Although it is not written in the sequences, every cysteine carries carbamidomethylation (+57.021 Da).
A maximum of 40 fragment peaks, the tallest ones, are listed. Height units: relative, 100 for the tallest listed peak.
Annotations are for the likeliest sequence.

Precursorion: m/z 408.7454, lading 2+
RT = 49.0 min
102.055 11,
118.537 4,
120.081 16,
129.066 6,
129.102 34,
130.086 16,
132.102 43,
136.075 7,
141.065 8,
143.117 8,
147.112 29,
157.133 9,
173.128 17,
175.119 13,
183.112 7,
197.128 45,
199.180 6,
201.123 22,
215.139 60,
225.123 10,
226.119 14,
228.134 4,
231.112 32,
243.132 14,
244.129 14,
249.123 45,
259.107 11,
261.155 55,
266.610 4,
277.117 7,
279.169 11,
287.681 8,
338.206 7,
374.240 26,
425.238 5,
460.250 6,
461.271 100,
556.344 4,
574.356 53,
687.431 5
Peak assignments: 102.055 a1; 129.102 y1-H2O; 130.086 y1-NH3; 147.112 y1; 173.128 LS-CO internal; 183.112 LS-H2O internal; 201.123 LS internal; 215.139 a2; 225.123 b2-H2O; 228.134 LN internal; 243.132 b2; 244.129 y2-NH3; 261.155 y2; 279.169 y5-NH3^2+; 287.681 y5^2+; 338.206 b3-H2O; 374.240 y3; 425.238 b4-H2O; 461.271 y4; 574.356 y5; 687.431 y6
Suggested sequence: ELLSLNK
Probability: 99%
Other contenders: n/a
PTMs: none
Elemental formula: C36H65N9O12
Matched intensity: 64%
Bond coverage: 6 of 6
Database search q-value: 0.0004
Precursor neutral mass: 815.476 Da
Order taken from the database: none

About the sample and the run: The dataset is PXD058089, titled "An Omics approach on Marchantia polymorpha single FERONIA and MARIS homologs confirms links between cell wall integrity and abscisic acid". Species: Marchantia polymorpha. The proteins had been digested by trypsin. Fragmentation was carried out by HCD, with Q Exactive Plus as the instrument.